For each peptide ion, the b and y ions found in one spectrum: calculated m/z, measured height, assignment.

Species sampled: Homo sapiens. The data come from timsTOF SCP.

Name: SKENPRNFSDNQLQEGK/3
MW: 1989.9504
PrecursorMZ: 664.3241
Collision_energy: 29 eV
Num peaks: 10
345.177 828 b3
461.235 853 y4
574.320 536 y5
588.276 999 b10^2
645.297 920 b11^2
702.378 457 y6
709.326 896 b12^2
829.898 432 b14^2
888.419 420 y15^2
931.448 457 y8

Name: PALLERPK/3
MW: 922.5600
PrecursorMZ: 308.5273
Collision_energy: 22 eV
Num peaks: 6
265.158 999 y4^2
400.267 521 y3
529.309 835 y4
642.393 671 y5
680.409 357 b6
755.477 178 y6

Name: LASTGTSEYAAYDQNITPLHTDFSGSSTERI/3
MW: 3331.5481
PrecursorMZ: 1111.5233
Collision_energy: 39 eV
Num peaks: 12
531.277 776 b6
605.325 636 y5
618.309 286 b7
747.352 552 b8
773.878 824 y14^2
824.402 999 y15^2
910.415 224 b9
983.479 182 y9
1052.490 398 b11
1059.509 985 y19^2
1176.559 531 y21^2
1293.609 622 y23^2

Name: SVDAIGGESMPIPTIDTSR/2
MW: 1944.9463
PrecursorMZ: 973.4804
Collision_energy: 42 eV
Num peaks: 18
175.119 76 y1
302.135 999 b3
363.199 739 y3
373.172 739 b4
478.226 722 y4
486.256 714 b5
543.277 613 b6
591.310 646 y5
600.299 764 b7
729.341 630 b8
789.410 999 y7
816.373 151 b9
947.414 722 b10
999.547 839 y9
1044.467 957 b11
1157.551 898 b12
1217.620 160 y11
1460.705 789 y14

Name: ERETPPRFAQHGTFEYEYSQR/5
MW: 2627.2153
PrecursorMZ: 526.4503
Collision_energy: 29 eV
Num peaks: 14
286.151 500 b2
303.178 544 y2
307.151 425 b5^2
390.210 325 y3
415.194 380 b3
542.780 619 b9^2
553.273 999 y4
606.810 504 b10^2
675.339 355 b11^2
682.315 355 y5
703.850 480 b12^2
754.374 559 b13^2
827.908 455 b14^2
892.429 535 b15^2

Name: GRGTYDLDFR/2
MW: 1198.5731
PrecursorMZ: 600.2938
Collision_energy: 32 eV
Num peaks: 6
214.130 515 b2
322.187 999 y2
550.298 922 y4
650.289 476 b6
878.400 384 b8
986.458 438 y8

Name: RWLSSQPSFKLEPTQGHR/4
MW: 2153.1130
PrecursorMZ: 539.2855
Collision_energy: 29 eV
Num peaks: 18
312.178 809 y2
348.183 999 y6^2
369.199 644 y3
456.272 933 b3
497.258 941 y4
533.294 958 y9^2
543.304 801 b4
598.306 660 y5
606.828 768 y10^2
630.336 520 b5
665.867 677 b11^2
695.358 784 y6
698.870 883 y12^2
730.388 818 b12^2
758.394 471 b6
824.401 726 y7
937.485 479 y8
942.479 735 b8